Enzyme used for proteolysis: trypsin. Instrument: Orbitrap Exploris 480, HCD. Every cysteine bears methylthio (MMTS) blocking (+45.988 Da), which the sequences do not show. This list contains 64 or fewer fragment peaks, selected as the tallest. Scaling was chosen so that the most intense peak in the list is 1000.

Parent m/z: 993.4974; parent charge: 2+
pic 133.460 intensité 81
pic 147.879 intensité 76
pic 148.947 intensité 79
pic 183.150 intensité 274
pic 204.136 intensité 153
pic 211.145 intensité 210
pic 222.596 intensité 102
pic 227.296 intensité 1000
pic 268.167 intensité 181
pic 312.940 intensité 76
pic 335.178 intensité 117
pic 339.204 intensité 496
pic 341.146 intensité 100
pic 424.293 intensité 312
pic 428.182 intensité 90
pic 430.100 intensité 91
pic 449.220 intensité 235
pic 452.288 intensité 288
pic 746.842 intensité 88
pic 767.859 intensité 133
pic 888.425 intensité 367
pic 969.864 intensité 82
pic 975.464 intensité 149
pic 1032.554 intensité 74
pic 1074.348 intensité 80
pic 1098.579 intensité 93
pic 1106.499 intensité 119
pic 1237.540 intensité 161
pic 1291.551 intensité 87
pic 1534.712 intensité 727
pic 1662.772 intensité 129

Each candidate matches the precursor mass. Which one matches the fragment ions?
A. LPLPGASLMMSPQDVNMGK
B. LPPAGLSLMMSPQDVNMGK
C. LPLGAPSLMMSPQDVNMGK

Chosen: C (LPLGAPSLMMSPQDVNMGK).

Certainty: 0.99
Fragment matches: y14 1534.712; internal-PLGA 339.204; y8 888.425; a5 424.293; b5 452.288; a2 183.150; y4 449.220; b2 211.145; internal-PLG 268.167; y11 1237.540; y2 204.136; y9 975.464; y14++ 767.859; y16 1662.772; y10 1106.499; y3 335.178; internal-PQD 341.146; b11 1098.579; internal-SPQD 428.182